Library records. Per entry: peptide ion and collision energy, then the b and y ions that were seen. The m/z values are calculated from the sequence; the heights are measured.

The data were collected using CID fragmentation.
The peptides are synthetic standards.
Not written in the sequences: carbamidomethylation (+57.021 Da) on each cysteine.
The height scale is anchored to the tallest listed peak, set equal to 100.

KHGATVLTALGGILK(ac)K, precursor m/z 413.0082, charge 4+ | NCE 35
1. 553.819 <100> "b12^2"
2. 430.302 <59> "y3"
3. 496.798 <37> "b10^2"
4. 440.256 <27> "b9^2"
5. 329.218 <24> "y6^2"
6. 385.588 <22> "y11^3"
7. 369.549 <19> "b12^3"
8. 317.218 <16> "y2"
9. 525.309 <15> "b11^2"
10. 610.362 <14> "b13^2"
11. 350.542 <12> "b11^3"
12. 657.429 <12> "y6"
13. 300.708 <11> "y5^2"
14. 215.655 <9> "y3^2"
15. 385.760 <8> "y7^2"
16. 404.737 <7> "b8^2"
17. 543.386 <7> "y4"
18. 272.197 <6> "y4^2"
19. 331.534 <6> "b10^3"
20. 407.243 <6> "b13^3"
21. 444.938 <6> "b14^3"
22. 501.640 <6> "b15^3"
23. 600.408 <6> "y5"
24. 394.220 <5> "b4"
25. 354.214 <4> "b7^2"
26. 266.161 <3> "b2"
27. 297.672 <3> "b6^2"
28. 692.432 <3> "y14^2"
29. 147.113 <2> "y1"
30. 198.783 <2> "b6^3"
31. 200.807 <2> "y5^3"
32. 471.803 <2> "y9^2"
33. 507.643 <2> "y15^3"
34. 197.614 <1> "b4^2"
35. 248.137 <1> "b5^2"
36. 293.840 <1> "b9^3"
37. 323.183 <1> "b3"

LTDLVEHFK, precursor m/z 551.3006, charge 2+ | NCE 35
1. 542.318 <100> "b5"
2. 887.462 <91> "y7"
3. 659.351 <78> "y5"
4. 494.759 <60> "y8^2"
5. 404.714 <36> "b7^2"
6. 444.235 <36> "y7^2"
7. 560.283 <34> "y4"
8. 772.435 <31> "y6"
9. 330.166 <24> "b3"
10. 431.240 <21> "y3"
11. 955.488 <19> "b8"
12. 294.181 <17> "y2"
13. 443.250 <17> "b4"
14. 808.420 <17> "b7"
15. 215.139 <16> "b2"
16. 988.510 <16> "y8"
17. 386.721 <9> "y6^2"
18. 671.361 <9> "b6"
19. 478.248 <5> "b8^2"

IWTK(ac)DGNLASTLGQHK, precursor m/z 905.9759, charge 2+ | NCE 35
1. 756.394 <100> "y14^2"
2. 1125.601 <72> "y11"
3. 841.453 <61> "y8"
4. 770.416 <55> "y7"
5. 1240.628 <37> "y12"
6. 683.383 <24> "y6"
7. 469.252 <23> "y4"
8. 849.434 <23> "y15^2"
9. 686.351 <22> "b5"
10. 954.537 <22> "y9"
11. 705.870 <16> "y13^2"
12. 970.499 <15> "b8"
13. 1511.781 <15> "y14"
14. 832.923 <14> "b15^2"
15. 582.336 <12> "y5"
16. 1410.734 <11> "y13"
17. 1041.536 <10> "b9"
18. 857.415 <8> "b7"
19. 1068.580 <8> "y10"
20. 300.171 <7> "b2"
21. 284.172 <5> "y2"
22. 571.324 <5> "b4"
23. 401.218 <4> "b3"
24. 564.788 <4> "b10^2"
25. 743.372 <4> "b6"
26. 1128.568 <4> "b10"
27. 1342.700 <4> "b12"
28. 1527.780 <4> "b14"
29. 671.854 <3> "b12^2"
30. 412.230 <2> "y3"
31. 563.304 <2> "y11^2"
32. 620.818 <2> "y12^2"
33. 700.364 <2> "b13^2"
34. 1229.616 <2> "b11"
35. 1399.722 <2> "b13"
36. 615.312 <1> "b11^2"
37. 764.394 <1> "b14^2"
38. 1664.839 <1> "b15"

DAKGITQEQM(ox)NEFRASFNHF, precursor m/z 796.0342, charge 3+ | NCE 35
1. 1036.468 <100> "y17^2"
2. 1042.479 <67> "b18^2"
3. 951.415 <65> "y15^2"
4. 836.862 <14> "y13^2"
5. 485.272 <13> "b5"
6. 985.457 <13> "b17^2"
7. 708.312 <10> "y11^2"
8. 722.326 <10> "y6"
9. 772.341 <10> "y12^2"
10. 1007.957 <9> "y16^2"
11. 1111.008 <9> "b19^2"
12. 513.251 <8> "y8^2"
13. 868.407 <7> "b15^2"
14. 900.892 <7> "y14^2"
15. 911.923 <7> "b16^2"
16. 372.188 <6> "b4"
17. 843.421 <6> "b8"
18. 303.145 <5> "y2"
19. 651.289 <5> "y5"
20. 754.838 <5> "b13^2"
21. 832.888 <5> "b14^2"
22. 878.427 <5> "y7"
23. 1025.495 <5> "y8"
24. 586.320 <4> "b6"
25. 681.304 <4> "b12^2"
26. 714.378 <4> "b7"
27. 971.479 <4> "b9"
28. 1100.516 <4> "y18^2"
29. 417.188 <3> "y3"
30. 486.243 <3> "b9^2"
31. 564.257 <3> "y4"
32. 634.794 <3> "y10^2"
33. 315.166 <2> "b3"
34. 439.717 <2> "y7^2"
35. 577.773 <2> "y9^2"
36. 1268.581 <2> "y10"
37. 1361.600 <2> "b12"
38. 326.148 <1> "y5^2"
39. 1118.515 <1> "b10"

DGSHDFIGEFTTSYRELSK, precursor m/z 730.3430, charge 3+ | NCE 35
1. 896.941 <100> "y15^2"
2. 709.352 <78> "y12^2"
3. 839.428 <63> "y14^2"
4. 978.442 <32> "b17^2"
5. 765.894 <29> "y13^2"
6. 965.471 <29> "y16^2"
7. 616.320 <27> "y10^2"
8. 882.468 <24> "y7"
9. 1021.958 <24> "b18^2"
10. 680.841 <22> "y11^2"
11. 958.390 <22> "b9"
12. 983.516 <22> "y8"
13. 772.326 <20> "b7"
14. 921.900 <17> "b16^2"
15. 397.147 <15> "b4"
16. 512.174 <15> "b5"
17. 659.242 <15> "b6"
18. 795.436 <15> "y6"
19. 632.373 <12> "y5"
20. 654.281 <12> "b12^2"
21. 542.785 <10> "y9^2"
22. 1084.563 <10> "y9"
23. 492.261 <7> "y8^2"
24. 697.797 <7> "b13^2"
25. 857.379 <7> "b15^2"
26. 1008.987 <7> "y17^2"
27. 234.145 <5> "y2"
28. 347.229 <5> "y3"
29. 398.222 <5> "y6^2"
30. 479.699 <5> "b9^2"
31. 603.757 <5> "b11^2"
32. 829.348 <5> "b8"
33. 1105.458 <5> "b10"
34. 441.738 <2> "y7^2"
35. 476.271 <2> "y4"
36. 553.233 <2> "b10^2"
37. 1037.497 <2> "y18^2"
38. 1206.506 <2> "b11"

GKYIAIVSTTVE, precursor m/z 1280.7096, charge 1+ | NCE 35
1. 1133.656 <100> "b11"
2. 1034.588 <42> "b10"
3. 745.461 <33> "b7"
4. 933.540 <22> "b9"
5. 646.392 <12> "b6"
6. 832.493 <12> "b8"
7. 533.308 <3> "b5"
8. 748.409 <1> "y7"
9. 932.530 <1> "y9"

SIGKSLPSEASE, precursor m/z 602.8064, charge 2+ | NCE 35
1. 619.257 <100> "y6"
2. 586.356 <88> "b6"
3. 529.280 <36> "b11^2"
4. 970.520 <34> "b10"
5. 1004.490 <31> "y10"
6. 1057.552 <23> "b11"
7. 899.483 <18> "b9"
8. 235.092 <15> "y2"
9. 485.764 <14> "b10^2"
10. 386.240 <10> "b4"
11. 385.724 <8> "b8^2"
12. 770.441 <8> "b8"
13. 473.272 <7> "b5"
14. 450.245 <6> "b9^2"
15. 502.748 <6> "y10^2"
16. 683.409 <6> "b7"
17. 819.373 <6> "y8"
18. 201.123 <5> "b2"
19. 306.130 <5> "y3"
20. 522.204 <5> "y5"
21. 732.341 <5> "y7"
22. 258.145 <4> "b3"
23. 435.172 <3> "y4"
24. 559.290 <3> "y11^2"
25. 474.238 <2> "y9^2"
26. 947.468 <2> "y9"

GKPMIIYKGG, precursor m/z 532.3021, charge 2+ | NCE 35
1. 878.480 <100> "y8"
2. 439.744 <77> "y8^2"
3. 186.124 <16> "b2"
4. 650.387 <15> "y6"
5. 803.448 <12> "b7"
6. 424.219 <8> "y4"
7. 537.303 <7> "y5"
8. 640.385 <7> "b6"
9. 466.275 <6> "b8^2"
10. 781.428 <5> "y7"
11. 261.156 <3> "y3"
12. 414.217 <3> "b4"
13. 494.786 <3> "b9^2"
14. 931.543 <3> "b8"
15. 503.791 <2> "y9^2"

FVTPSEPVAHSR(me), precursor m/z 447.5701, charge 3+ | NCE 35
1. 547.783 <100> "y10^2"
2. 497.259 <32> "y9^2"
3. 247.144 <15> "b2"
4. 348.192 <10> "b3"
5. 340.696 <5> "y6^2"
6. 532.277 <3> "b5"
7. 597.317 <2> "y11^2"
8. 413.226 <1> "y3"
9. 484.263 <1> "y4"
10. 680.384 <1> "y6"

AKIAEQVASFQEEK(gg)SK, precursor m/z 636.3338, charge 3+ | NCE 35
1. 854.431 <100> "y14^2"
2. 734.368 <80> "y5"
3. 862.427 <44> "y6"
4. 605.325 <43> "y4"
5. 811.467 <33> "b8"
6. 797.889 <32> "y13^2"
7. 740.430 <30> "b7"
8. 898.499 <30> "b9"
9. 548.767 <27> "y8^2"
10. 476.283 <24> "y3"
11. 880.944 <24> "b15^2"
12. 505.251 <22> "y7^2"
13. 1096.527 <18> "y8"
14. 584.286 <17> "y9^2"
15. 587.317 <15> "b11^2"
16. 716.359 <15> "b13^2"
17. 837.428 <15> "b14^2"
18. 1009.495 <13> "y7"
19. 1045.568 <13> "b10"
20. 762.370 <12> "y12^2"
21. 384.261 <11> "b4"
22. 513.303 <11> "b5"
23. 234.145 <10> "y2"
24. 697.849 <10> "y11^2"
25. 431.717 <9> "y6^2"
26. 200.139 <8> "b2"
27. 641.362 <8> "b6"
28. 449.753 <7> "b9^2"
29. 1167.564 <7> "y9"
30. 313.223 <6> "b3"
31. 523.287 <6> "b10^2"
32. 651.838 <5> "b12^2"
33. 370.719 <4> "b7^2"
34. 1173.626 <4> "b11"
35. 406.237 <3> "b8^2"
36. 321.184 <1> "b6^2"
37. 367.688 <1> "y5^2"
38. 1266.632 <1> "y10"

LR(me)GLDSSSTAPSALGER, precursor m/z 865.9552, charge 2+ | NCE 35
1. 1162.570 <100> "y12"
2. 569.341 <78> "b5"
3. 729.389 <19> "y7"
4. 800.426 <13> "y8"
5. 1002.521 <13> "b10"
6. 1556.792 <12> "b16"
7. 1447.702 <11> "y15"
8. 988.506 <7> "y10"
9. 830.437 <6> "b8"
10. 901.474 <6> "y9"
11. 1075.538 <5> "y11"
12. 1277.597 <5> "y13"
13. 1370.727 <5> "b14"
14. 809.413 <4> "y16^2"
15. 1257.643 <4> "b13"
16. 474.267 <3> "y4"
17. 724.355 <3> "y15^2"
18. 931.484 <3> "b9"
19. 284.208 <2> "b2"
20. 341.230 <2> "b3"
21. 361.183 <2> "y3"
22. 454.314 <2> "b4"
23. 494.757 <2> "y10^2"
24. 538.273 <2> "y11^2"
25. 545.304 <2> "y5"
26. 632.336 <2> "y6"
27. 639.302 <2> "y13^2"
28. 656.373 <2> "b6"
29. 685.867 <2> "b14^2"
30. 743.405 <2> "b7"
31. 1186.606 <2> "b12"
32. 1427.749 <2> "b15"
33. 501.764 <1> "b10^2"
34. 581.789 <1> "y12^2"
35. 629.325 <1> "b13^2"
36. 1390.681 <1> "y14"

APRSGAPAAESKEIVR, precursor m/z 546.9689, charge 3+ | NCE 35
1. 516.314 <100> "y4"
2. 731.441 <58> "y6"
3. 366.224 <47> "y6^2"
4. 908.458 <47> "b10"
5. 708.379 <41> "b8"
6. 644.409 <36> "y5"
7. 779.416 <36> "b9"
8. 540.289 <35> "b6"
9. 732.894 <32> "b15^2"
10. 354.693 <30> "b8^2"
11. 466.264 <26> "y8^2"
12. 498.249 <26> "b11^2"
13. 860.484 <26> "y7"
14. 387.271 <24> "y3"
15. 319.174 <21> "b7^2"
16. 454.733 <18> "b10^2"
17. 390.212 <17> "b9^2"
18. 626.818 <14> "b13^2"
19. 683.360 <14> "b14^2"
20. 931.521 <14> "y8"
21. 995.490 <14> "b11"
22. 637.342 <12> "b7"
23. 175.119 <11> "y1"
24. 469.252 <11> "b5"
25. 501.783 <9> "y9^2"
26. 322.708 <8> "y5^2"
27. 550.309 <8> "y10^2"
28. 274.187 <6> "y2"
29. 562.296 <6> "b12^2"
30. 657.854 <6> "y13^2"
31. 412.230 <5> "b4"
32. 430.745 <5> "y7^2"
33. 1002.558 <5> "y9"
34. 169.097 <3> "b2"
35. 325.198 <3> "b3"
36. 585.828 <3> "y11^2"
37. 614.338 <3> "y12^2"
38. 735.905 <3> "y14^2"
39. 784.431 <3> "y15^2"
40. 270.648 <2> "b6^2"

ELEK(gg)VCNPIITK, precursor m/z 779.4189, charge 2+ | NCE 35
1. 845.455 <100> "y7"
2. 944.523 <67> "y8"
3. 713.383 <51> "b5"
4. 571.381 <35> "y5"
5. 685.424 <32> "y6"
6. 593.834 <28> "y9^2"
7. 658.356 <23> "y10^2"
8. 1310.677 <20> "b10"
9. 361.245 <18> "y3"
10. 248.160 <17> "y2"
11. 714.898 <13> "y11^2"
12. 372.177 <11> "b3"
13. 614.314 <10> "b4"
14. 873.413 <9> "b6"
15. 1186.661 <9> "y9"
16. 1197.593 <9> "b9"
17. 987.456 <8> "b7"
18. 1411.725 <6> "b11"
19. 599.300 <4> "b9^2"
20. 655.842 <3> "b10^2"
21. 706.366 <3> "b11^2"
22. 243.134 <2> "b2"
23. 343.216 <2> "y6^2"
24. 474.329 <2> "y4"
25. 1315.704 <2> "y10"
26. 472.765 <1> "y8^2"
27. 1084.509 <1> "b8"

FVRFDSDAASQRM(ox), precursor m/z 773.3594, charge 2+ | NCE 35
1. 867.400 <100> "b7"
2. 665.341 <67> "b5"
3. 679.319 <63> "y6"
4. 881.378 <33> "y8"
5. 690.836 <30> "b12^2"
6. 699.825 <17> "y12^2"
7. 498.706 <10> "y9^2"
8. 1009.474 <10> "b9"
9. 403.245 <7> "b3"
10. 608.282 <7> "y5"
11. 1143.474 <7> "y10"
12. 550.314 <3> "b4"
13. 938.437 <3> "b8"